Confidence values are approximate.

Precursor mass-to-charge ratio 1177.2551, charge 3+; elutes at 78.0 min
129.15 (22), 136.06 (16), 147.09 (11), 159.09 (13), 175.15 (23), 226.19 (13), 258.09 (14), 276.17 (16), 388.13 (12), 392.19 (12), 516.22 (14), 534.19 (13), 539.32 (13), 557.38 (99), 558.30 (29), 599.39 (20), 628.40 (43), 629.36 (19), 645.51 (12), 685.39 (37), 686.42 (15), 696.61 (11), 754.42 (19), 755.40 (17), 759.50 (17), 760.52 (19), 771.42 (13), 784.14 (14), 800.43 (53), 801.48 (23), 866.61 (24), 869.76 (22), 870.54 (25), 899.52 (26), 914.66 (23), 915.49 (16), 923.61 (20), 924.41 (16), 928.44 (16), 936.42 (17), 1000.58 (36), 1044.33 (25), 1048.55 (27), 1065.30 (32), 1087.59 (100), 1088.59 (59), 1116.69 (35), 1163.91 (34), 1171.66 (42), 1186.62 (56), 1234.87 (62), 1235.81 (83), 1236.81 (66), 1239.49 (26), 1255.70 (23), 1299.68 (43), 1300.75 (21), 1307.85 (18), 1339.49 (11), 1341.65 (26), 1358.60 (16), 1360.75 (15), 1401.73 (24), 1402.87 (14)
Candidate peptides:
- QFEEPKGEVGWASQSQGLGSQLVSTVDGAPALEK (90%)
Modified residues: none
Calculated monoisotopic mass: 3528.7373 Da
Precursor error: +1.8 ppm
Bond coverage: 14 of 33
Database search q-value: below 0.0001
Stretches of unproven order: Q1-E4, P5-K6, G7-A12, S13-G17, L18-Q21, P30-E33
Peak labels: 1087.59 y11+, 557.38 y5+, 1088.59 y11+ iso1, 1186.62 y12+, 800.43 y8+, 628.40 y6+, 1299.68 y13+, 1171.66 prec-H2O+++, 685.39 y7+, 1000.58 y10+, 558.30 y5+ iso1, 1341.65 b12-NH3+, 899.52 y9+, 801.48 y8+ iso1, 914.66 b17-H2O++, 129.15 y1-H2O+, 1300.75 y13+ iso1, 923.61 b17++, 629.36 y6+ iso1, 759.50 b6+, 276.17 y2+ or b2+, 1358.60 b12+, 928.44 b8-NH3+, 686.42 y7+ iso1, 516.22 b4-H2O+, 258.09 b2-H2O+ or y2-H2O+, 534.19 b4+, 539.32 y5-H2O+, 159.09 imm(W), 388.13 b3-NH3+, 147.09 y1+

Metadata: Organism: Mus musculus. Recorded for this sample: strain: TX1072 female embryonic stem cell line or derived clone; material: embryonic stem cell nuclear extract; extract: anti-FLAG immunoprecipitation, on-bead digest. Protein cleavage by trypsin. Run on Orbitrap Fusion, fragmented with HCD. Low-resolution MS/MS; allow 0.5 m/z on fragment masses.